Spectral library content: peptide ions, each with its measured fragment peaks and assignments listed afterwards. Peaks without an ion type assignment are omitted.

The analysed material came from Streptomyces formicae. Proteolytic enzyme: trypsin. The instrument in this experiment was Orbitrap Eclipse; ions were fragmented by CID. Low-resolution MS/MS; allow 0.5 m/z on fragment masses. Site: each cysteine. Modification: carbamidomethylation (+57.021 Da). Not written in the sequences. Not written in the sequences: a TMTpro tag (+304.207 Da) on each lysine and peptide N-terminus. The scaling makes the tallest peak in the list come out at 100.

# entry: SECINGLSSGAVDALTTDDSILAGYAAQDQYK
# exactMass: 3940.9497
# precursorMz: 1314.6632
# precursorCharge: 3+
Peak m/z | rel_int % | Ion
---: | ---: | ---:
451.4 | 29 | y1
614.4 | 22 | y2
857.5 | 35 | y4
858.5 | 24 | y4 13C
985.5 | 43 | y5
986.5 | 26 | y5 13C
1056.6 | 81 | y6
1057.6 | 51 | y6 13C
1078.6 | 62 | b7
1079.6 | 51 | b7 13C
1127.6 | 78 | y7
1128.6 | 63 | y7 13C
1165.7 | 28 | b8
1290.7 | 32 | y8
1347.7 | 100 | y9
1380.7 | 23 | b11
1381.7 | 21 | b11 13C
1418.7 | 41 | y10
1531.9 | 36 | y11
1665.8 | 26 | b14
1666.8 | 29 | b14 13C
1778.9 | 43 | b15
$$$$
Confidence in the match: 99%